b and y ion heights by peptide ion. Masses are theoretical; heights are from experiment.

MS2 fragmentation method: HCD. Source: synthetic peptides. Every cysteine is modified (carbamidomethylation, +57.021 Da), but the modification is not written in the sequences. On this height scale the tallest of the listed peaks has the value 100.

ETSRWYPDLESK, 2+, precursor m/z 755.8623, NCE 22
147.113 15 y1
234.145 98 y2
363.187 13 y3
476.271 79 y4
639.293 9 b10²⁺
660.310 8 b5
682.810 8 b11²⁺
688.351 39 y6
691.341 34 y11²⁺
823.373 47 b6
851.415 9 y7
1035.453 85 b8
1148.537 21 b9
1277.580 100 b10
1364.612 21 b11

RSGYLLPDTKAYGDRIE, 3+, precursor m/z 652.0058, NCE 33
148.060 6 y1
261.145 1 y2
289.158 1 b5²⁺
345.700 1 b6²⁺
417.246 13 y3
464.225 16 b4
476.248 17 y8²⁺
502.264 1 b9²⁺
526.772 34 y9²⁺
532.273 4 y4
577.309 49 b5
589.294 37 y5
601.830 20 b11²⁺
632.812 24 y11²⁺
683.362 2 b12²⁺
689.354 2 y12²⁺
690.393 81 b6
752.357 62 y6
769.386 1 b14²⁺
823.394 100 y7
902.473 62 b8
951.489 10 y8
1003.521 15 b9
1052.537 7 y9
1131.616 2 b10
1167.564 4 y10
1264.617 12 y11

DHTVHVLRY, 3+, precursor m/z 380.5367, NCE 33
182.081 22 y1
253.093 54 b2
295.638 10 b5²⁺
338.182 30 y2
344.200 39 y5²⁺
354.141 29 b3
393.735 4 y6²⁺
444.259 7 y7²⁺
451.266 100 y3
453.209 9 b4
550.335 94 y4
590.268 6 b5
687.394 29 y5
786.462 4 y6

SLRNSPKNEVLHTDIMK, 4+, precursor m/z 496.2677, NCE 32
147.113 36 y1
201.123 14 b2
278.153 13 y2
279.653 4 b5²⁺
328.180 3 b6²⁺
357.224 3 b3
372.689 14 y6²⁺
391.237 9 y3
392.227 7 b7²⁺
429.231 3 y7²⁺
449.249 6 b8²⁺
459.253 10 b12³⁺
471.267 6 b4
475.590 3 y12³⁺
478.765 1 y8²⁺
492.935 7 b13³⁺
506.264 9 y4
513.770 21 b9²⁺
531.278 100 b14³⁺
543.287 1 y9²⁺
558.299 29 b5
563.304 23 b10²⁺
568.972 16 b15³⁺
600.308 7 y10²⁺
607.312 26 y5
612.653 4 b16³⁺
619.846 17 b11²⁺
655.352 1 b6
664.356 4 y11²⁺
688.376 7 b12²⁺
712.882 1 y12²⁺
744.371 13 y6
783.447 6 b7
796.413 19 b14²⁺
852.955 9 b15²⁺
857.455 6 y7
918.475 4 b16²⁺
1026.533 1 b9

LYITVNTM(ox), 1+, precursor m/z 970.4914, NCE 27
166.053 36 y1
267.101 61 y2
277.155 100 b2
381.144 67 y3
390.239 46 b3
480.212 37 y4
491.286 63 b4
581.260 43 y5
590.355 37 b5
694.344 24 y6
704.398 22 b6
805.445 20 b7
857.407 4 y7

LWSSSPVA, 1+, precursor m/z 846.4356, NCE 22
286.176 100 y3
373.208 32 y4
387.203 19 b3
460.240 15 y5
474.235 6 b4
561.267 38 b5
658.320 6 b6
757.388 28 b7

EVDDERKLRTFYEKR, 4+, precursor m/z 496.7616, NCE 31
175.119 11 y1
229.118 1 b2
303.214 11 y2
432.257 3 y3
466.277 10 y10³⁺
509.291 41 y11³⁺
547.634 23 y12³⁺
556.814 3 y8²⁺
585.976 100 y13³⁺
595.320 3 y4
618.999 10 y14³⁺

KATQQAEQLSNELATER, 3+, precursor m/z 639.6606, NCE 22
175.119 6 y1
200.139 3 b2
279.156 2 b5²⁺
295.169 2 y5²⁺
301.187 4 b3
304.162 9 y2
314.674 6 b6²⁺
359.690 1 y6²⁺
379.196 20 b7²⁺
405.209 39 y3
416.712 12 y7²⁺
429.246 8 b4
443.225 54 b8²⁺
460.228 17 y8²⁺
476.246 90 y4
499.767 51 b9²⁺
516.770 13 y9²⁺
543.283 37 b10²⁺
557.304 12 b5
580.799 9 y10²⁺
589.330 84 y5
600.304 10 b11²⁺
645.320 3 y11²⁺
664.826 100 b12²⁺
680.839 2 y12²⁺
718.373 34 y6
721.368 20 b13²⁺
744.868 2 y13²⁺
756.886 9 b14²⁺
757.384 35 b7
807.410 3 b15²⁺
832.416 54 y7
859.421 1 y15²⁺
885.442 56 b8
919.448 73 y8
998.527 23 b9
1032.532 17 y9
1085.559 11 b10
1160.591 3 y10
1199.601 2 b11
1328.644 2 b12

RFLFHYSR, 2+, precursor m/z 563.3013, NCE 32
175.119 100 y1
262.151 10 y2
304.177 6 b2
351.198 40 b5²⁺
425.214 12 y3
432.729 10 b6²⁺
476.245 25 b7²⁺
485.251 13 y7²⁺
562.273 17 y4
564.329 38 b4
701.388 50 b5
709.342 30 y5
822.426 38 y6
864.452 10 b6
951.484 28 b7
969.494 85 y7

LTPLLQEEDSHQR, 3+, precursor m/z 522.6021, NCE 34
175.119 26 y1
215.139 36 b2
220.622 11 y3²⁺
264.138 29 y4²⁺
303.178 28 y2
321.651 4 y5²⁺
386.173 3 y6²⁺
440.236 21 y3
450.694 8 y7²⁺
514.723 26 y8²⁺
527.268 63 y4
571.265 64 y9²⁺
627.807 33 y10²⁺
642.295 40 y5
676.334 47 y11²⁺
771.338 45 y6
900.381 100 y7
1028.439 68 y8
1141.523 57 y9
1254.607 14 y10

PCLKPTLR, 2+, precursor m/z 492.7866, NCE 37
175.119 33 y1
243.655 2 y4²⁺
258.091 65 b2
288.203 4 y2
307.703 2 y5²⁺
371.175 9 b3
389.251 12 y3
444.260 23 y7²⁺
486.303 100 y4
614.398 52 y5
727.482 69 y6
887.513 52 y7

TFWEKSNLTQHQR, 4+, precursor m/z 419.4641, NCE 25
175.119 4 y1
220.622 3 y3²⁺
249.123 11 b2
303.178 5 y2
335.175 5 y5²⁺
371.204 2 y9³⁺
391.717 3 y6²⁺
414.218 6 y10³⁺
440.236 13 y3
448.738 2 y7²⁺
476.244 100 y11³⁺
492.254 15 y8²⁺
525.267 24 y12³⁺
556.302 25 y9²⁺
568.295 13 y4
620.823 22 y10²⁺
669.343 9 y5
713.863 4 y11²⁺
896.470 1 y7
983.502 2 y8